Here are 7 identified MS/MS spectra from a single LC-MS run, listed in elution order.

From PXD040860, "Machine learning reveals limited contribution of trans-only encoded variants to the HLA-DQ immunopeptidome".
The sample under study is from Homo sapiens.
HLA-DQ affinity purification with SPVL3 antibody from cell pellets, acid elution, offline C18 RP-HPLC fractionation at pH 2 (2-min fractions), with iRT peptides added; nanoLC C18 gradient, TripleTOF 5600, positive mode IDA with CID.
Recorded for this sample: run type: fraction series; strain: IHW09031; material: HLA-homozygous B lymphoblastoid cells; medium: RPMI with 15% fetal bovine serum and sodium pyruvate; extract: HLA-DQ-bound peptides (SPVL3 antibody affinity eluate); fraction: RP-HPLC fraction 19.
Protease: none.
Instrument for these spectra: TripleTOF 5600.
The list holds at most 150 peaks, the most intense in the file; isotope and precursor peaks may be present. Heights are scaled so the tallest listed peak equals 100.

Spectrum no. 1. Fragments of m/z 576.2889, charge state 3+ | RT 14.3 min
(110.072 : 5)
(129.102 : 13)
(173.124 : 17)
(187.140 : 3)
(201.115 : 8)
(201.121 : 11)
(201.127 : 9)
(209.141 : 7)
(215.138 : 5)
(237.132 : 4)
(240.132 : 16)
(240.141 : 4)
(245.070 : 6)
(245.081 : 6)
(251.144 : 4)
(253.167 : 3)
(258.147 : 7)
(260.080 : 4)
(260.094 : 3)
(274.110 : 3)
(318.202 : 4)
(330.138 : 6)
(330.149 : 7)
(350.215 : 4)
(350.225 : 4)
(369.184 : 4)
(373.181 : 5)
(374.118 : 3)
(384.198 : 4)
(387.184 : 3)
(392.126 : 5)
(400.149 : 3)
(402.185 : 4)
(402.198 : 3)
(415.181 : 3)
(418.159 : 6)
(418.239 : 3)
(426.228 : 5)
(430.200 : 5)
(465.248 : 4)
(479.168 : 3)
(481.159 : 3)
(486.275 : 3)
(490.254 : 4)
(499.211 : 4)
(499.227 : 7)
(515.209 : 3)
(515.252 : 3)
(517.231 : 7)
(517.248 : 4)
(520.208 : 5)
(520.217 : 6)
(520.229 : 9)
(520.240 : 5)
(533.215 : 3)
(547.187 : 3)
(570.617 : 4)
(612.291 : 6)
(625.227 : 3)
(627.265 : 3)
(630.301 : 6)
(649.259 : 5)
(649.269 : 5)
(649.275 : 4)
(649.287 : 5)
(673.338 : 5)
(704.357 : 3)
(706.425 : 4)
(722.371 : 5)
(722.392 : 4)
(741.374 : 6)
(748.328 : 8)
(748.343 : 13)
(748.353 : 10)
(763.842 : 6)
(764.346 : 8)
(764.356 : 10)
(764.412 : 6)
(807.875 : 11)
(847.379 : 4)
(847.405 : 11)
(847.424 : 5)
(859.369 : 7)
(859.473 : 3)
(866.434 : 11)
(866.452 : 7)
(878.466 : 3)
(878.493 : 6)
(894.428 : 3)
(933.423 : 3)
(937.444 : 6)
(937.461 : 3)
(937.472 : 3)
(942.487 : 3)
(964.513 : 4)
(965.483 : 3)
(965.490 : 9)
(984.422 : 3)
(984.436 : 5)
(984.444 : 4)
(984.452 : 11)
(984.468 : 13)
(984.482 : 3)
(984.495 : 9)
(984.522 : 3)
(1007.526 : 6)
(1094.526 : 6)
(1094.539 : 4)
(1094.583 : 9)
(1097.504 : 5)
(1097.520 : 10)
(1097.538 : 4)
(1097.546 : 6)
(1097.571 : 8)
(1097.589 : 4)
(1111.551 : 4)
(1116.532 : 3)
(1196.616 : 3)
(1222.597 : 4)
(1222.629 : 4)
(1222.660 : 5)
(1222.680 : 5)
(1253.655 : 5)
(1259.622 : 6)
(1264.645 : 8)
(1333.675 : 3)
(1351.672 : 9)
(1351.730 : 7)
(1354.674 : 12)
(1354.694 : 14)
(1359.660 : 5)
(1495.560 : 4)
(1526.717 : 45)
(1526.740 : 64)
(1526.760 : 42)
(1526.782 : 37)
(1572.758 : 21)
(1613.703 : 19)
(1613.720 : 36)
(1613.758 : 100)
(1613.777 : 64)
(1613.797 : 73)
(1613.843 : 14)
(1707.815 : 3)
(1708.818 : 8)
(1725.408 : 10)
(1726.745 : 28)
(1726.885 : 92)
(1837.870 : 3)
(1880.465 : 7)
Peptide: ISGDTGVIHVVEKEED
Conf.: high, 99%
PTMs: none; Backbone bonds with an ion: 13 of 15; Protein's organism: Homo sapiens
Annotated peaks: H immonium (110.072); a2 (173.124); b2 (201.121); b3-H2O (240.132); y2-H2O (245.081); b3 (258.147); VIH internal (350.215); EKE-H2O internal (369.184); b4 (373.181); y3-H2O (374.118); EKE internal (387.184); y3 (392.126); HVVE internal (465.248); b10++ (490.254); y4 (520.229); parent-NH3+++ (570.617); b7-H2O (612.291); b7 (630.301); y5 (649.269); y6 (748.343); y14++ (763.842); y14++ iso1 (764.346); y14++ iso1 (764.356); y7 (847.405); y8 (984.468); y9 (1097.546); y10 (1196.616); y11 (1253.655); y12 (1354.694); y14 (1526.740); y15 (1613.758)

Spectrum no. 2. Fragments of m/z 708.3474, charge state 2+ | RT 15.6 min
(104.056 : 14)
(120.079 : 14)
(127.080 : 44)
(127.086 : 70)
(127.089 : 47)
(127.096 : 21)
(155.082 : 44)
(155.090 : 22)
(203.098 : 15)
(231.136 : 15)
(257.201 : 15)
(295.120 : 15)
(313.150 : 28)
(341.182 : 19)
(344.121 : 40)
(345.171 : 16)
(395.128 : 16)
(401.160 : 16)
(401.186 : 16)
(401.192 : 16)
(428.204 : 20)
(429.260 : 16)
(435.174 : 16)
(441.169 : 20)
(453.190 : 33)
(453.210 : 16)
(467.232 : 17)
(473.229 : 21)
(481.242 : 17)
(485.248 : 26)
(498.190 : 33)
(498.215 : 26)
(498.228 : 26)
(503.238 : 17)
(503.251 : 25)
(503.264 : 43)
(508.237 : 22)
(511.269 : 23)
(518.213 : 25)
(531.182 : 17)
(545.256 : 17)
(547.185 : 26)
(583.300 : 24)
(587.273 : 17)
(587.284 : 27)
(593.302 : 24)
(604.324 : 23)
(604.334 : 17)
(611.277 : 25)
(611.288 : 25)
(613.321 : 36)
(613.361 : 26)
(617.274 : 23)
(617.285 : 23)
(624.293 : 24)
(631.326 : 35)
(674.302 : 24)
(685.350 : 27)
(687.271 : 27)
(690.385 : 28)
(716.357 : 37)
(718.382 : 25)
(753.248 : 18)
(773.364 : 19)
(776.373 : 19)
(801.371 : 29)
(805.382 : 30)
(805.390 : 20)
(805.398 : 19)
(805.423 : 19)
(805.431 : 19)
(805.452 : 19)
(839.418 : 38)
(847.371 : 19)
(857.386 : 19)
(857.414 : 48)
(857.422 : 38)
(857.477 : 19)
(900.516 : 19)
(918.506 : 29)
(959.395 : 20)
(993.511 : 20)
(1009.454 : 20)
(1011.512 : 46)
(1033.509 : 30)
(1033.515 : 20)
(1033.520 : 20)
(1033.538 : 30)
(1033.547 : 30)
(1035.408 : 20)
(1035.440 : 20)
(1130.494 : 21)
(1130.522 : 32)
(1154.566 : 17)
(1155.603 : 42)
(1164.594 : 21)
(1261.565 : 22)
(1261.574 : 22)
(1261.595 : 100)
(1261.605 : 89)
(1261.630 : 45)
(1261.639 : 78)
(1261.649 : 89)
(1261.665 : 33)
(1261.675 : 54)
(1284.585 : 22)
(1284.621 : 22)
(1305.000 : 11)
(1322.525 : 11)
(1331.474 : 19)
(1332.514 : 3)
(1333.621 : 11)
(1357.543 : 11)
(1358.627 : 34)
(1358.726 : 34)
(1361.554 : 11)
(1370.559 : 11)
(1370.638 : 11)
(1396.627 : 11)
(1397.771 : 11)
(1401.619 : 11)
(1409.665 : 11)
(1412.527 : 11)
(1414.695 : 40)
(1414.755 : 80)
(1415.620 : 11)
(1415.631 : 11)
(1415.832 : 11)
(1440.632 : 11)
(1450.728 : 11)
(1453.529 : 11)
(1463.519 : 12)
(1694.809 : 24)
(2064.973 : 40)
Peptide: GPPMDISNKASGEI
Conf.: high, 99%
PTMs: none; Backbone bonds with an ion: 10 of 13; Protein's organism: Homo sapiens
Annotated peaks: M immonium (104.056); a2 (127.086); b2 (155.082); b5 (498.190); y10-H2O++ (508.237); a6 (583.300); y6-NH3 (587.284); y6 (604.334); b6 (611.288); y12++ (631.326); y7 (718.382); y8 (805.398); y9-H2O (900.516); y9 (918.506); b10-H2O (993.511); b10 (1011.512); y10 (1033.515); y11 (1164.594); y12 (1261.605); b13 (1284.585); y13 (1358.627)

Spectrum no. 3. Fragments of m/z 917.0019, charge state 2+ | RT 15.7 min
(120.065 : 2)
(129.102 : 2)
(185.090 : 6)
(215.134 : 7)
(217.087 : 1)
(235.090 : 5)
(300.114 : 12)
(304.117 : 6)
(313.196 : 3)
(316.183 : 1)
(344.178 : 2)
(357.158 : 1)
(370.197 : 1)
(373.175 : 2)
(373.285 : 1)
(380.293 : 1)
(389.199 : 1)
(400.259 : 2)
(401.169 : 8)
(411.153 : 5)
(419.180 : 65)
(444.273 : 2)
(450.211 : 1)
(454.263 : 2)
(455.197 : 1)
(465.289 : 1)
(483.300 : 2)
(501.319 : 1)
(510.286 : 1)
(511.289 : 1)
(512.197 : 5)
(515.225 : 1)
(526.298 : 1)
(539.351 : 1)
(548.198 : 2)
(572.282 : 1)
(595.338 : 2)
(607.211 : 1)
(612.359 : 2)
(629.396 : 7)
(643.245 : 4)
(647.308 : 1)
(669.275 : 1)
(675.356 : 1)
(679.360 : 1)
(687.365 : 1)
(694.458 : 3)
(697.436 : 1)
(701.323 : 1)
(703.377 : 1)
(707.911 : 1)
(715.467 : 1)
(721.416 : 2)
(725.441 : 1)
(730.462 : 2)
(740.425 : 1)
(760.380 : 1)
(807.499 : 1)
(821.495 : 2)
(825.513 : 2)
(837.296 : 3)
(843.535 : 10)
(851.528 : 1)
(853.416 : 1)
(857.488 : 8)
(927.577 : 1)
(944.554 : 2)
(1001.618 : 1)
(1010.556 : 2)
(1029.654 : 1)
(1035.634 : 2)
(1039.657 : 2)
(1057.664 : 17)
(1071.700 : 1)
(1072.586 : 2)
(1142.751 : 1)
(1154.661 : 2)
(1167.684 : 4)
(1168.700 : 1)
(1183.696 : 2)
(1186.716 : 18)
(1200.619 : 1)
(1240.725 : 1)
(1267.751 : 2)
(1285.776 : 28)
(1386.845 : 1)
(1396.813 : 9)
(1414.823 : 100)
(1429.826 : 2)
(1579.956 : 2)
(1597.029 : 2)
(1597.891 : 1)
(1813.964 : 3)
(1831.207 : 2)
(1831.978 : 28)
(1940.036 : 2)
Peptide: KTLTGKTITLEVEPSDT
Conf.: high, 99%
PTMs: none; Backbone bonds with an ion: 12 of 16
Annotated peaks: y1 (120.065); PS internal (185.090); y2-H2O (217.087); y2 (235.090); y3-H2O (304.117); TLT internal (316.183); TLE internal (344.178); LTGK internal (400.259); y4-H2O (401.169); y4 (419.180); b4 (444.273); b5-H2O (483.300); b5 (501.319); y5 (548.198); b6-NH3 (612.359); b6 (629.396); y6 (647.308); b13++ (707.911); b7 (730.462); b8-H2O (825.513); b8 (843.535); b16++ (857.488); b9-NH3 (927.577); b9 (944.554); b10-H2O (1039.657); b10 (1057.664); b11 (1186.716); b12-H2O (1267.751); b12 (1285.776); b13-H2O (1396.813); b13 (1414.823)

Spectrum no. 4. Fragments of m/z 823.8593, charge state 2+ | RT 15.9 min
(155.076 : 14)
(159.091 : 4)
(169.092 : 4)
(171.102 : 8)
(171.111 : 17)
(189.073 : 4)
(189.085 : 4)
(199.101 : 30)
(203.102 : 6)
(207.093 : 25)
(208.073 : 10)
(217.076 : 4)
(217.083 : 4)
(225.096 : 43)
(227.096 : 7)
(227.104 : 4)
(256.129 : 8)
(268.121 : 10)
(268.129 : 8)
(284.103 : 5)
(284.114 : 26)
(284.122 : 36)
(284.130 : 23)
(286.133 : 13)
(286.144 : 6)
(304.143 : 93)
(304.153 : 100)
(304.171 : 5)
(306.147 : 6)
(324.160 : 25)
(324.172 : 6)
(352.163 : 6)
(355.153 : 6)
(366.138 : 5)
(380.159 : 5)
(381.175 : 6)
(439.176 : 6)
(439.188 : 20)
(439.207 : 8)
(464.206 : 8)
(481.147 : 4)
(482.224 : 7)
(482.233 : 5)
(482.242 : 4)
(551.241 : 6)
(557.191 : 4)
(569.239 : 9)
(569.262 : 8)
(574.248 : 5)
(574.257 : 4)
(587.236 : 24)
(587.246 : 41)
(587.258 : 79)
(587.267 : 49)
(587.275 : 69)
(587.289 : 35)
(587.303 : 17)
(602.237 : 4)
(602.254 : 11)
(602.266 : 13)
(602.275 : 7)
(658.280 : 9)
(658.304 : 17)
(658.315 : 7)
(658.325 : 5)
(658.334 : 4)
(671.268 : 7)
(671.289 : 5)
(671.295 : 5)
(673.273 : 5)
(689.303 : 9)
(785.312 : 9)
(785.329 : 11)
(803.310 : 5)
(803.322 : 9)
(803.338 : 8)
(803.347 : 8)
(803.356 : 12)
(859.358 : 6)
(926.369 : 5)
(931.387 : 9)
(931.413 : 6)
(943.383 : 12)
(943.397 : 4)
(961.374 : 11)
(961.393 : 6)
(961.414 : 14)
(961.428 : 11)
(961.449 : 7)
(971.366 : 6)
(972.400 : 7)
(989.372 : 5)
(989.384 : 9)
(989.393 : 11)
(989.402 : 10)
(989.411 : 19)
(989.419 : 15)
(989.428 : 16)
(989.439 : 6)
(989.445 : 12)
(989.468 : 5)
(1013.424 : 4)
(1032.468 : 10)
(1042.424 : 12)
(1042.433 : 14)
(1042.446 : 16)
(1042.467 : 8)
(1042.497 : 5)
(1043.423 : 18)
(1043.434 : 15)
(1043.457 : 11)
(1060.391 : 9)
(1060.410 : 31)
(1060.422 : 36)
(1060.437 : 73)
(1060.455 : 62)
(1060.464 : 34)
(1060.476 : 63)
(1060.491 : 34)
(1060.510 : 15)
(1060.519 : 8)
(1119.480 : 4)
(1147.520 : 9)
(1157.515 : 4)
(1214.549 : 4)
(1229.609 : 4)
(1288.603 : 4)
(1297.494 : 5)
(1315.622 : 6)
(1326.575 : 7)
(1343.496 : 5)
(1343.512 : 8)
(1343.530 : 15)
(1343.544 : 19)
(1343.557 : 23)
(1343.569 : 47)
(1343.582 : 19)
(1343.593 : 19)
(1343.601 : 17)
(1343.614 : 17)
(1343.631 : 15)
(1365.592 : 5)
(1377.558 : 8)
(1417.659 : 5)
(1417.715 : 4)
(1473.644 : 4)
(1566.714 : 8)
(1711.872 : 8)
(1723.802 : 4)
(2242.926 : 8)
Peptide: SHVDYSNWAPGEPTS
Conf.: high, 99%
PTMs: none; Backbone bonds with an ion: 12 of 14; Protein's organism: Homo sapiens
Annotated peaks: W immonium (159.091); y2-H2O (189.085); y2 (207.093); b2 (225.096); PGE internal (284.122); y3-H2O (286.144); y3 (304.153); b3-H2O (306.147); b3 (324.160); HVD internal (352.163); PGEP internal (381.175); b4 (439.188); PGEPT internal (482.224); y6-H2O (569.262); a5 (574.257); y6 (587.267); b5 (602.254); y7 (658.304); b6-H2O (671.268); b6 (689.303); b7-H2O (785.329); b7 (803.338); a8 (961.414); b8-H2O (971.366); b8-NH3 (972.400); b8 (989.411); b9-H2O (1042.433); b9-NH3 (1043.423); b9 (1060.455); b10 (1157.515); b11 (1214.549); b12-NH3 (1326.575); b12 (1343.569)

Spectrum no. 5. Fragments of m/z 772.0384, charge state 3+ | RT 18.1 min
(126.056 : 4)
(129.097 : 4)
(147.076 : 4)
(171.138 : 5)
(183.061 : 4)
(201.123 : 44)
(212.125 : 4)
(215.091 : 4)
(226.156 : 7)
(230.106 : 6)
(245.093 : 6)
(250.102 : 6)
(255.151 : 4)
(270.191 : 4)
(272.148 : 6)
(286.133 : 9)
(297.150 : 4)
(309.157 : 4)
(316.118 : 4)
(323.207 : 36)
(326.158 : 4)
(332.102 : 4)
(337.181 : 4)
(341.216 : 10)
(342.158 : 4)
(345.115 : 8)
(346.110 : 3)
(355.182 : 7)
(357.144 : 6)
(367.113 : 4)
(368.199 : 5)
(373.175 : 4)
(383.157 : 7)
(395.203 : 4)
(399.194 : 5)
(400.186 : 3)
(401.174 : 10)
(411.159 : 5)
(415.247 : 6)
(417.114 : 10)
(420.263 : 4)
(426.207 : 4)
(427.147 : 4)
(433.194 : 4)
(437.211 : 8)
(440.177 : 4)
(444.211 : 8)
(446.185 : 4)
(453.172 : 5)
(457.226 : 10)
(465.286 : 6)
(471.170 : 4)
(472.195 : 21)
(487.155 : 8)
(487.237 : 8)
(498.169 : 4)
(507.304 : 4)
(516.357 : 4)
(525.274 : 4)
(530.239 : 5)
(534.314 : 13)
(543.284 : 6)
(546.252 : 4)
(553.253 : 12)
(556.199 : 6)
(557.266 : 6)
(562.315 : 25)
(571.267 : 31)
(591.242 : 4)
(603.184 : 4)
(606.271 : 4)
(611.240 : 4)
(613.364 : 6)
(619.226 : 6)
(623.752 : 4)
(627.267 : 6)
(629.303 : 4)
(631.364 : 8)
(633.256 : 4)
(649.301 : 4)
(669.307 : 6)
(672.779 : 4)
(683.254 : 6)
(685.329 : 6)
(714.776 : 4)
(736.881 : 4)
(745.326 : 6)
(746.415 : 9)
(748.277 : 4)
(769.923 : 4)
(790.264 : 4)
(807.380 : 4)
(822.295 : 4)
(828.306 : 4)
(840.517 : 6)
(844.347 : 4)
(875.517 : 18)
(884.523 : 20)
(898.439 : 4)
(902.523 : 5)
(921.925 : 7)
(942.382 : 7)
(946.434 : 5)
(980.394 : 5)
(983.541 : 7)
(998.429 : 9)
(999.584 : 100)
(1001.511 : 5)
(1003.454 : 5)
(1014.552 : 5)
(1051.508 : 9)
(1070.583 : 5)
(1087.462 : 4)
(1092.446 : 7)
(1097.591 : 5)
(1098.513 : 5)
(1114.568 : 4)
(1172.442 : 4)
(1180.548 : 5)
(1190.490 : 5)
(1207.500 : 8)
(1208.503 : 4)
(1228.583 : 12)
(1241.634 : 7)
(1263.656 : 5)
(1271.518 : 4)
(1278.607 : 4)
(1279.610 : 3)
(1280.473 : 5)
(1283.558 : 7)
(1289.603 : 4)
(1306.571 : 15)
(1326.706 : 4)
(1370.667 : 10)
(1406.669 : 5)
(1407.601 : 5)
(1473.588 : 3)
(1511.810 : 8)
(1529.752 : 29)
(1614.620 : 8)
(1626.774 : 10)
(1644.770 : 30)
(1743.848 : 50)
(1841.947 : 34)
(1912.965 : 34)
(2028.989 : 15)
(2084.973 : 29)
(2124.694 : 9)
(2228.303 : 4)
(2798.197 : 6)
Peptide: DLGDAVVDGENDDPRPPNPPKP
Conf.: high, 99%
PTMs: none; Backbone bonds with an ion: 12 of 21; Protein's organism: Homo sapiens
Annotated peaks: a2 (201.123); y2-H2O (226.156); b3 (286.133); PPN internal (309.157); y3-H2O (323.207); y3 (341.216); a4 (373.175); b4-H2O (383.157); b4 (401.174); y4-H2O (420.263); a5 (444.211); b5 (472.195); a6 (543.284); b6-H2O (553.253); PRPPN internal (562.315); b6 (571.267); PPNPPK internal (631.364); y13++ (736.881); y7 (746.415); y8 (902.523); y17++ (921.925); y9 (999.584); y10-NH3 (1097.591); y10 (1114.568); y14 (1529.752); y15-H2O (1626.774); y15 (1644.770); y16 (1743.848); y19 (2028.989)

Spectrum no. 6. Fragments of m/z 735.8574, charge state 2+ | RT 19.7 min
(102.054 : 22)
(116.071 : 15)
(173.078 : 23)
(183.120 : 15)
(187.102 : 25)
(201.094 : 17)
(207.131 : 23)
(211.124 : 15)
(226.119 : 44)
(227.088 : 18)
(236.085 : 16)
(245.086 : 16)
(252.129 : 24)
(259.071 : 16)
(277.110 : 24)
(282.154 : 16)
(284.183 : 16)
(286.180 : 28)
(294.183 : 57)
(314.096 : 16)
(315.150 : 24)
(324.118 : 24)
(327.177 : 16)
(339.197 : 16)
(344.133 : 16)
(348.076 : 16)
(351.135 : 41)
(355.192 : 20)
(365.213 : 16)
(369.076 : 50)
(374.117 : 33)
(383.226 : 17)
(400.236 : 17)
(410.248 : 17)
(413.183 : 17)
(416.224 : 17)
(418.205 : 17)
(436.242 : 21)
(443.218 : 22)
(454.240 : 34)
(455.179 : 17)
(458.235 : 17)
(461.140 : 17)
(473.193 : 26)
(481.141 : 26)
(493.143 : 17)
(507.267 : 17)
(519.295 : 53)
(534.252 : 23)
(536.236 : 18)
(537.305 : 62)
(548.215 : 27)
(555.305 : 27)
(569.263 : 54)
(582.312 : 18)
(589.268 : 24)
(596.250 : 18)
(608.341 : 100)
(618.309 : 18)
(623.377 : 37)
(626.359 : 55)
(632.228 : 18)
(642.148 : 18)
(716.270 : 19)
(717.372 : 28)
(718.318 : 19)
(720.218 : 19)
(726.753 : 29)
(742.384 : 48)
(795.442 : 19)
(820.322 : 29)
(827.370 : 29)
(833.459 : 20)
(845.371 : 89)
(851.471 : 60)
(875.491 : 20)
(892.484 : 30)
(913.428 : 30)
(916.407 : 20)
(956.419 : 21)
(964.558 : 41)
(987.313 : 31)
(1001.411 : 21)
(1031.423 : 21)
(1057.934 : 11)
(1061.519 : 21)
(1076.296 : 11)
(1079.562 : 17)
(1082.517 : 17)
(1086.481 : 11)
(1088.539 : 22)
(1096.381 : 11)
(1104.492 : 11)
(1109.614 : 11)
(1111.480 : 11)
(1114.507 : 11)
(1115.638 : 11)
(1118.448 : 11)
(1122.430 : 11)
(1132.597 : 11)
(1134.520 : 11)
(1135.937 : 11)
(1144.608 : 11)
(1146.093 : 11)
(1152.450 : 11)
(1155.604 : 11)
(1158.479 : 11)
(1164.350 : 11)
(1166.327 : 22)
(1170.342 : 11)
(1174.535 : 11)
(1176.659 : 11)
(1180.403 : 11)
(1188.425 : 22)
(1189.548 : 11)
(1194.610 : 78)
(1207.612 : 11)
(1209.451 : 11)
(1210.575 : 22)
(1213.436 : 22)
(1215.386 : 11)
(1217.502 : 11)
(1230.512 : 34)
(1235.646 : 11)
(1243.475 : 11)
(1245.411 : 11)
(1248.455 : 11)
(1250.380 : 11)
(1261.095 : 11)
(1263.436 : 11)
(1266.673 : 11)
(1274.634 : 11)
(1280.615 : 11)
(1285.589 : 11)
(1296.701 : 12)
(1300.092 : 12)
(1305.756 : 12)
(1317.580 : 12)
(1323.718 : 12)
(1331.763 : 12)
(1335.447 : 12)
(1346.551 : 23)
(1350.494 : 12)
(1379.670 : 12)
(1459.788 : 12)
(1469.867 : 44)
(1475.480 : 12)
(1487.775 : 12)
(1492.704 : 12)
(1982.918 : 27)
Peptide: APLTATAPQLDDEE
Conf.: high, 99%
PTMs: none; Backbone bonds with an ion: 8 of 13; Protein's organism: Homo sapiens
Annotated peaks: E immonium (102.054); y2 (277.110); LTA internal (286.180); b4-H2O (365.213); y3-H2O (374.117); b4 (383.226); APQL internal (410.248); b5-H2O (436.242); PQLD internal (454.240); LDDE internal (473.193); b6-H2O (537.305); b6 (555.305); PQLDD internal (569.263); b7-H2O (608.341); b7 (626.359); y7-H2O (827.370); b9-H2O (833.459); y7 (845.371); b9 (851.471); y8 (916.407); b10 (964.558); b11 (1079.562); y11 (1189.548); b12 (1194.610); y12-NH3 (1285.589)

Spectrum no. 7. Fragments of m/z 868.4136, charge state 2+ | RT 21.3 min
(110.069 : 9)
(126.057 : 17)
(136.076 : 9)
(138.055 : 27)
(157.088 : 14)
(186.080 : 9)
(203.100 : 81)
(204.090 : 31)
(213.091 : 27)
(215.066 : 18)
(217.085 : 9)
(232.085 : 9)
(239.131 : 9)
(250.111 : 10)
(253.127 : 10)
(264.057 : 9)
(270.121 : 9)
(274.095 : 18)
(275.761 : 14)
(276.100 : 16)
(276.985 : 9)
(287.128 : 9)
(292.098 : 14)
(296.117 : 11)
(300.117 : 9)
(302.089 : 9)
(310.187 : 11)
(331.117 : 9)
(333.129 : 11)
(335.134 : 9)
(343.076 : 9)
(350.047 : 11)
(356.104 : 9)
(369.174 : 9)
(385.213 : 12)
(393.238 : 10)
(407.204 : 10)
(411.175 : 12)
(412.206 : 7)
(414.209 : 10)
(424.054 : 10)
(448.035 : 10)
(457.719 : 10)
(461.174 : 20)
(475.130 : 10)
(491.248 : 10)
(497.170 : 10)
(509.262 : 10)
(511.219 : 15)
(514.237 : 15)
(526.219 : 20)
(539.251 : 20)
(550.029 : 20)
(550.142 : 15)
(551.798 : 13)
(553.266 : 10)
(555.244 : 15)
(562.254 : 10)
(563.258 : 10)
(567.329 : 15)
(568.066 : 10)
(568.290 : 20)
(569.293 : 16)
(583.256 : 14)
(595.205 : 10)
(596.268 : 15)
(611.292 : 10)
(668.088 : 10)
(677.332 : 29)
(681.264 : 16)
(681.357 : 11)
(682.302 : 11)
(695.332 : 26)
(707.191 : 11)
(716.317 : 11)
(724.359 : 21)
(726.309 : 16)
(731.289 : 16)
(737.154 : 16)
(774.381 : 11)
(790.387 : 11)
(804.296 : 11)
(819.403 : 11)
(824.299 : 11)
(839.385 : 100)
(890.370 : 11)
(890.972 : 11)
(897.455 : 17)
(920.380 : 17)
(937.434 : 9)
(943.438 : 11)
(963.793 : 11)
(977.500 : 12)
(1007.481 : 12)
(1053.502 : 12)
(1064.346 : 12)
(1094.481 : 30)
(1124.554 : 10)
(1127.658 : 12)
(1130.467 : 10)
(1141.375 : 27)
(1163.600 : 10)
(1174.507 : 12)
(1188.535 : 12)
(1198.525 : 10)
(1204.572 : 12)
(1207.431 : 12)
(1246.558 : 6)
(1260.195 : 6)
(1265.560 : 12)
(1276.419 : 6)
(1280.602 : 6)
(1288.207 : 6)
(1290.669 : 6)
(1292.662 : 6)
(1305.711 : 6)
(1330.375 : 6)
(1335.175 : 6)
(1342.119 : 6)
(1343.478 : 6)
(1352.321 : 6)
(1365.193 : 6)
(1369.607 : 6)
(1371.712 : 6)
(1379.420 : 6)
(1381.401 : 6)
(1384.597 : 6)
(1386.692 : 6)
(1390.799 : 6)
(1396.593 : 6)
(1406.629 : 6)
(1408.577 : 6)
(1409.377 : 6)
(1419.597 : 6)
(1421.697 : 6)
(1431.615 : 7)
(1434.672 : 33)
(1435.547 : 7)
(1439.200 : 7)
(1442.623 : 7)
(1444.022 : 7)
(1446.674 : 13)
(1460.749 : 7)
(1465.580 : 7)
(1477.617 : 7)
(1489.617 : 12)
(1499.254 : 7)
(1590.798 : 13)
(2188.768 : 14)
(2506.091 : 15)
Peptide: DPPSEAELPASPDAGVPS
Conf.: fairly high, 90%
PTMs: none; Backbone bonds with an ion: 8 of 17; Protein's organism: Homo sapiens
Annotated peaks: y2 (203.100); b2 (213.091); b5 (526.219); PASPDA internal (539.251); b7 (726.309); b8 (839.385); y10 (897.455); b10 (1007.481); b11 (1094.481); b15 (1434.672)